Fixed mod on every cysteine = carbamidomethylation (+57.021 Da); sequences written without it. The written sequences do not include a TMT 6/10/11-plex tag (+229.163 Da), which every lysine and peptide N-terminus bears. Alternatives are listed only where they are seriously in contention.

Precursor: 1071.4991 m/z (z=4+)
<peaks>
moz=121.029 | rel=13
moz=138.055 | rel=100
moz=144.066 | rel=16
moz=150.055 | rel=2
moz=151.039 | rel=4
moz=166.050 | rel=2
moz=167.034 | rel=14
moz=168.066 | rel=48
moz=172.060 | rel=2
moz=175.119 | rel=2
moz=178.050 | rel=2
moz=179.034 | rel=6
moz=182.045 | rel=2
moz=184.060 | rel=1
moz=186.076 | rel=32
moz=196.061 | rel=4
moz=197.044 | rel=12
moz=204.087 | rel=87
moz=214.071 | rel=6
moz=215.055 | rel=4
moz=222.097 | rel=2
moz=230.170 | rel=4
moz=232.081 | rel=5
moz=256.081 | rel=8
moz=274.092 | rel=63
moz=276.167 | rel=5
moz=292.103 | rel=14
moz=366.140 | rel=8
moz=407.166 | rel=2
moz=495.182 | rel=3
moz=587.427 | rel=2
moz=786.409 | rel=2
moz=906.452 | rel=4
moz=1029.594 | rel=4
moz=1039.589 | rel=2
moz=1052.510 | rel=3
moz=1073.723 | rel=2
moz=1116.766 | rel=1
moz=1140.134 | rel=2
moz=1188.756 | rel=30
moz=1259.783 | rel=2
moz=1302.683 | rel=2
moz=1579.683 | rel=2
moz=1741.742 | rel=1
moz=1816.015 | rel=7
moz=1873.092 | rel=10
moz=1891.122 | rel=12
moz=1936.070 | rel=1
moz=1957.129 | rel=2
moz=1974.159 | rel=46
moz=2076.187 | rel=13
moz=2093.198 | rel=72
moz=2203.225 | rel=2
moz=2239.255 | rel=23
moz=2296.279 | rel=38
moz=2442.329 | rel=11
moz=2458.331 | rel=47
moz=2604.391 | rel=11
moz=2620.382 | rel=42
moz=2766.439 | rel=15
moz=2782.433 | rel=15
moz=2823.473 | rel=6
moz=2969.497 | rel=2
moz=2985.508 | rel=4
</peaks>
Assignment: unidentified

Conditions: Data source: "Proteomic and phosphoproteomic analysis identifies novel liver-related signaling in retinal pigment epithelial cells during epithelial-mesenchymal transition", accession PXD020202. In terms of species, the sample is from Homo sapiens. The sample: strain: hiPSC-derived retinal pigment epithelium (from IMR-90 fibroblast iPSCs); material: cells. Enzymatic digestion was performed using trypsin. Which instrument? Q Exactive. Fragment m/z values are singly charged equivalents where a charge could be assigned, and as recorded otherwise.